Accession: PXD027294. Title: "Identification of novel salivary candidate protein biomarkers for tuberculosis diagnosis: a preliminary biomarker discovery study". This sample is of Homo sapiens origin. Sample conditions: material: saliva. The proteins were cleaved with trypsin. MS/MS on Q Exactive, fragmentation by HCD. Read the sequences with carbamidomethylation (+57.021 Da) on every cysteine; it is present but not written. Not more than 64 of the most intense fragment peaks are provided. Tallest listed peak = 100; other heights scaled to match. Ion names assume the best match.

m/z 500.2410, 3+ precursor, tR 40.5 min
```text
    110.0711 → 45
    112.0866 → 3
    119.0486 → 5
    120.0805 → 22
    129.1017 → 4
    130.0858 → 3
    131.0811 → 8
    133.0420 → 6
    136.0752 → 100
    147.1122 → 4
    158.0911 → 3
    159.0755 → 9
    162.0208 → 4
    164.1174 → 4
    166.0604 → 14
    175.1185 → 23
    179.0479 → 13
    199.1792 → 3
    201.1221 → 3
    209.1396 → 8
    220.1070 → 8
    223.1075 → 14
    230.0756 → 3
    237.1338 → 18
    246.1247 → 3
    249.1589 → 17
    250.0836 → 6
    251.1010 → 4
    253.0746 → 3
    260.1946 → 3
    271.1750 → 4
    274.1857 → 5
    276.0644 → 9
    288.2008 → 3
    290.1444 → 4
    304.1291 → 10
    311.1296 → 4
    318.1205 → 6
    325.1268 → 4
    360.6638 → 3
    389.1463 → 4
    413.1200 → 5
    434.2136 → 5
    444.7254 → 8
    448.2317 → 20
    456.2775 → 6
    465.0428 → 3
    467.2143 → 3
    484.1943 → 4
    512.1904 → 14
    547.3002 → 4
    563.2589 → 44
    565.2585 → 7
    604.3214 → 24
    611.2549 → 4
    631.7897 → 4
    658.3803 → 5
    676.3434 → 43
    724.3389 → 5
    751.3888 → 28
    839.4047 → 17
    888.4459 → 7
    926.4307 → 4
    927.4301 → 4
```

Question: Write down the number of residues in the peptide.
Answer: 12 residues long.

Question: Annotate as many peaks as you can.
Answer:
- 175.1185: y(1)
- 434.2136: y(3)
- 547.3002: y(4)
- 604.3214: y(5)
- 751.3888: y(6)
- 888.4459: y(7)
- 444.7254: y(7)^2
- 631.7897: y(10)^2
- 467.2143: y(11)^3
- 237.1338: b(2)
- 512.1904: b(4)
- 611.2549: b(5)
- 158.0911: y(1)-NH3
- 318.1205: y(2)-NH3
- 209.1396: a(2)
- 484.1943: a(4)
- 413.1200: HCD internal
- 110.0711: imm. H
- 112.0866: imm. R-NH3
- 120.0805: imm. F
- 133.0420: imm. C(cam)

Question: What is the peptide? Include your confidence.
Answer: VHCDVHFGLVCR 0.99